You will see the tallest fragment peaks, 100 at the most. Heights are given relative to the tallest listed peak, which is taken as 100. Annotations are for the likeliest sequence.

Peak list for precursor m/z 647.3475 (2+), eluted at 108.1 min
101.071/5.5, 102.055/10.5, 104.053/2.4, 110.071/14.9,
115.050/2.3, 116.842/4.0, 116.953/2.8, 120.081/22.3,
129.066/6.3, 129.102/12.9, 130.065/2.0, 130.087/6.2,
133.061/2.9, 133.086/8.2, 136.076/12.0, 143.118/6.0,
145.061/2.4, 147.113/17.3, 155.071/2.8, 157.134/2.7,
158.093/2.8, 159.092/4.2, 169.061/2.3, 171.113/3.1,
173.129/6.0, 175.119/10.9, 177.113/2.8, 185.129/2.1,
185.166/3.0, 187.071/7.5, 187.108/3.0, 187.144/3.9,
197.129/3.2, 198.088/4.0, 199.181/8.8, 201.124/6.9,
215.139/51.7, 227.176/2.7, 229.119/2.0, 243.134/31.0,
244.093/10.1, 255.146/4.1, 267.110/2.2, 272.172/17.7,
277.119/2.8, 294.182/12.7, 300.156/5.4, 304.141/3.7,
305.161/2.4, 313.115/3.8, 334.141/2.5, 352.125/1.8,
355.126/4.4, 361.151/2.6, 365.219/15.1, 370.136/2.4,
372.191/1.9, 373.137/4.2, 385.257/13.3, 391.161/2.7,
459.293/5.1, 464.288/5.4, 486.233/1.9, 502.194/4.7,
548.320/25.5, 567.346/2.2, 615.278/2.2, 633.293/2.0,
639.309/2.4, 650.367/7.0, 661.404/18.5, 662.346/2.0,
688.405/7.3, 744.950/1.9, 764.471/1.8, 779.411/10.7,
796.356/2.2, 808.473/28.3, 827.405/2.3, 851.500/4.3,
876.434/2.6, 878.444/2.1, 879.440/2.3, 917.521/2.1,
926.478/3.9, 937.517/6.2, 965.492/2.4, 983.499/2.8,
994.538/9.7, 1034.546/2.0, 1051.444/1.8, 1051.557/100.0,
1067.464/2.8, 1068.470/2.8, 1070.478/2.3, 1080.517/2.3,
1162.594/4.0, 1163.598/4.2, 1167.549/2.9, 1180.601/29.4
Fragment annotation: y1 175.119, y2 272.172, y3 385.257, y4 548.320, y5 661.404, y6 808.473, y7 937.517, y8 994.538, y9 1051.557, y10 1180.601, b2 243.134, b3 300.156, b6 633.293, y1-NH3 158.093, y2-NH3 255.146, y10-H2O 1162.594, b6-H2O 615.278, a2 215.139, int. GG 115.050, int. EG-H2O 169.061, int. EG 187.071, int. EGG 244.093, int. EF 277.119, int. GEF 334.141, int. EGGE 373.137, int. GGEF 391.161, immonium E 102.055, immonium F 120.081, immonium Y 136.076, y10-H2O iso1 1163.598
ID: IEGGEFLYLPR
Confidence in the match: 99%
Other candidates: -
Modifications: none | Molecular formula: C61H92N14O17 | Precursor error: +3.1 ppm | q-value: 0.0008 | Residues the ladder does not order: none

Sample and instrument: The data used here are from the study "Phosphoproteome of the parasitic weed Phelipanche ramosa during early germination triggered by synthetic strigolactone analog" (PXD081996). Sample conditions: organism: Phelipanche ramosa; material: seeds. Enzymatic digestion was performed using trypsin. Fragment spectra were generated by HCD and measured on Orbitrap Exploris 240.